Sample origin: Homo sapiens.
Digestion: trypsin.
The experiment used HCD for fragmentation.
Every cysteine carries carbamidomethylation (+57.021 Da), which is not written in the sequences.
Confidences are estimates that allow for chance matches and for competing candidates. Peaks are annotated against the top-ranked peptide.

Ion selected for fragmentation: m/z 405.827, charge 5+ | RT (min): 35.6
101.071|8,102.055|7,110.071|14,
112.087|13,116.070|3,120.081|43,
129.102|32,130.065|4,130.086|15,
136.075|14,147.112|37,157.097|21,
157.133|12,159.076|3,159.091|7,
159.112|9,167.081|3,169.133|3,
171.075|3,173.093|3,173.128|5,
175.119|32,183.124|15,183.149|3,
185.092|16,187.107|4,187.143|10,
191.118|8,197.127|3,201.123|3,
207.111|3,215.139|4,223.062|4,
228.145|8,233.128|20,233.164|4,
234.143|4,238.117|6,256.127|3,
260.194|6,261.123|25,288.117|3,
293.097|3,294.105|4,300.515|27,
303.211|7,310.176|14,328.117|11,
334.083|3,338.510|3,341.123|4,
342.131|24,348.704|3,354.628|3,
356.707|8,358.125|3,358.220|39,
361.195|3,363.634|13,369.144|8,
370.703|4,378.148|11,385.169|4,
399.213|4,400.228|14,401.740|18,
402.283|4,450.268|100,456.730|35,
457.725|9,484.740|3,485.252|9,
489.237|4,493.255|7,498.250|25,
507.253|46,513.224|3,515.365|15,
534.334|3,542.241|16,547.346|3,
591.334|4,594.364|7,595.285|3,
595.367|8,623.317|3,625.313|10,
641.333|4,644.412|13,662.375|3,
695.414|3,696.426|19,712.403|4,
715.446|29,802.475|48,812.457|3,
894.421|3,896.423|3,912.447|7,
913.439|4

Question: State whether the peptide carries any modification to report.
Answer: No, none.

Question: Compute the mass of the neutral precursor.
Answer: 2024.099 Da, calculated as (m/z − 1.00728) × 5.

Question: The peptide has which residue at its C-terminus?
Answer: Arginine, written R.

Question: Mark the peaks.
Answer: y1 175.119; y2 303.211; y3 402.283; y4 515.365; y5 644.412; y6 715.446; y6++ 358.220; y7 802.475; y7++ 401.740; y8++ 450.268; y8+++ 300.515; b3 400.228; b6 641.333; b7++ 370.703; b8++ 399.213; b9 912.447; b9++ 456.730; b10++ 507.253; b10+++ 338.510; b6-H2O 623.317; b10-H2O++ 498.250; int. VG-CO 129.102; int. VG 157.097; int. SA 159.076; int. SV-CO 159.112; int. PS-H2O 167.081; int. PS 185.092; int. SV 187.107; int. TI-CO 187.143; int. TI-H2O 197.127; int. TI 215.139; int. PSA-H2O 238.117; int. PSA 256.127; int. SAE 288.117; int. PSAE 385.169; immonium E 102.055; immonium R-NH3 112.087

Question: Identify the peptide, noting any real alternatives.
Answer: KRDPGSVGDTIPSAELVKR
Conf.: 0.99

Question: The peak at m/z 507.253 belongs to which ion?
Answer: The annotation at m/z 507.253 is b10++, which stands for the first 10 residues (KRDPGSVGDT), charge 2+.

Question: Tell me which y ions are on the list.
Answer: y1, y2, y3, y4, y5, y6, y7 and y8.